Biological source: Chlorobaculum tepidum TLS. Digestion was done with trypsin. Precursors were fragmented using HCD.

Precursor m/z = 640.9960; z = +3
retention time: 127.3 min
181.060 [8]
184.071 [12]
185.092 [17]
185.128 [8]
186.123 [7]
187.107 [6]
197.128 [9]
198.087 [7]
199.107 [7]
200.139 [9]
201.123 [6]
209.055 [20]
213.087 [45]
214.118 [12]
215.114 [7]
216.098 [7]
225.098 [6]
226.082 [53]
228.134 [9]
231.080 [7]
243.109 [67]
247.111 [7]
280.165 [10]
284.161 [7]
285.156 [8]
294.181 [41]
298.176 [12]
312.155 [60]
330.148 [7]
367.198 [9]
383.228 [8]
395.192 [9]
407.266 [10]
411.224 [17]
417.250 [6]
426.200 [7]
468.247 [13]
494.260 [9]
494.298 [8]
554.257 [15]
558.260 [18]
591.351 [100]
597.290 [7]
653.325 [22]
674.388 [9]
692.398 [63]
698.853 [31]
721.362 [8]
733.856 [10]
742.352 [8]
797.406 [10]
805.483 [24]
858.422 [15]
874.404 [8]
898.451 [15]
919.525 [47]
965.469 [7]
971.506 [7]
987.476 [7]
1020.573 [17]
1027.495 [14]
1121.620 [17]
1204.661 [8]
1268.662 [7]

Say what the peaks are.
185.092 is int. PS, 198.087 is int. TN-H2O, 199.107 is int. TP, 200.139 is int. NI-CO, 201.123 is int. SI, 213.087 is int. PD, 215.114 is a(2), 216.098 is int. TN, 225.098 is b(2)-H2O, 226.082 is b(2)-NH3, 228.134 is int. NI, 243.109 is b(2), 247.111 is int. VM(+15.99), 280.165 is int. PSI-H2O, 294.181 is y(2), 298.176 is int. PSI, 312.155 is int. PDV, 407.266 is y(3), 411.224 is int. PDVV, 494.298 is y(4), 554.257 is b(5), 558.260 is int. PDVVM(+15.99), 591.351 is y(5), 653.325 is b(6), 674.388 is y(6)-H2O, 692.398 is y(6), 805.483 is y(7), 919.525 is y(8), 1020.573 is y(9), 1121.620 is y(10), 1204.661 is y(11)-CH4SO, 1268.662 is y(11)

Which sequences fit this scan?
1. NQPDVVM(+15.99)TTNITPSIFK	very strong, 99%

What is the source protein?
Magnesium-protoporphyrin IX monomethyl ester oxidative cyclase, 66 kDa subunit (bchE, H2VFK1), residues 63 to 79.

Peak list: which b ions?
b2, b5 and b6.

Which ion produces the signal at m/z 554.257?
The annotation at m/z 554.257 is b(5), which stands for the first 5 residues (NQPDV), charge 1+.